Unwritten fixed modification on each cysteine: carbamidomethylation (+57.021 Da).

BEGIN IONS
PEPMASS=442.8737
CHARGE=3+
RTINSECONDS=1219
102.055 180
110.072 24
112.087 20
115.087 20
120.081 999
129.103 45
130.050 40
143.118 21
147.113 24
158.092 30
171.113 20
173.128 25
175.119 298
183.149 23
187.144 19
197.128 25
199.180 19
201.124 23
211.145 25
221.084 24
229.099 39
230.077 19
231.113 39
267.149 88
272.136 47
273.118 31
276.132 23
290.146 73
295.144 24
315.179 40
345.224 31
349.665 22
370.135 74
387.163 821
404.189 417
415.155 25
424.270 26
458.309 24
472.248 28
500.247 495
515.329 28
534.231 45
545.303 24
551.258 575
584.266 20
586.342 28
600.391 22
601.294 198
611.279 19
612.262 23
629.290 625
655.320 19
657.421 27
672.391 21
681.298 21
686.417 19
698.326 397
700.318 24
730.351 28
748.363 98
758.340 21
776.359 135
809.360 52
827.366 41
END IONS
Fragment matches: 175.119 -> y1; 290.146 -> y2; 404.189 -> y3; 551.258 -> y4; 276.132 -> y4++; 698.326 -> y5; 349.665 -> y5++; 827.366 -> y6; 272.136 -> b2; 387.163 -> b3; 500.247 -> b4; 629.290 -> b5; 776.359 -> b6; 158.092 -> y1-NH3; 273.118 -> y2-NH3; 534.231 -> y4-NH3; 681.298 -> y5-NH3; 809.360 -> y6-H2O; 370.135 -> b3-NH3; 611.279 -> b5-H2O; 612.262 -> b5-NH3; 758.340 -> b6-H2O; 472.248 -> a4; 601.294 -> a5; 748.363 -> a6; 230.077 -> internal ND; 267.149 -> internal FF-CO; 295.144 -> internal FF; 102.055 -> imm E; 112.087 -> imm R-NH3; 120.081 -> imm F
Likeliest peptide: RDDLEFFNDR
Probability: 99%
Alternatives: n/a
Mods: none; Formula: C57H83N17O20; Monoisotopic mass: 1325.6000 Da; Share of listed intensity explained: 87%; Bonds covered: 8 of 9; Protein match: Asparagine--tRNA ligase (asnS, Q9KSF9); Residues: 282-291; Neutral mass: 1325.599 Da; Stretches of unproven order: R1-D2

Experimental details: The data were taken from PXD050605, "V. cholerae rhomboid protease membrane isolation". Sample from Vibrio cholerae O1 biovar El Tor str. N16961. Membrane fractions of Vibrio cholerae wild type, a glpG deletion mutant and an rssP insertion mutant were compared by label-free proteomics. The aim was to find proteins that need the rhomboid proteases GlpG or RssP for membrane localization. Sample details: strain: N16961; material: membrane fraction; fraction: gel band 10. Digestion of the proteins employed trypsin. The measurements were made on Orbitrap Fusion Lumos.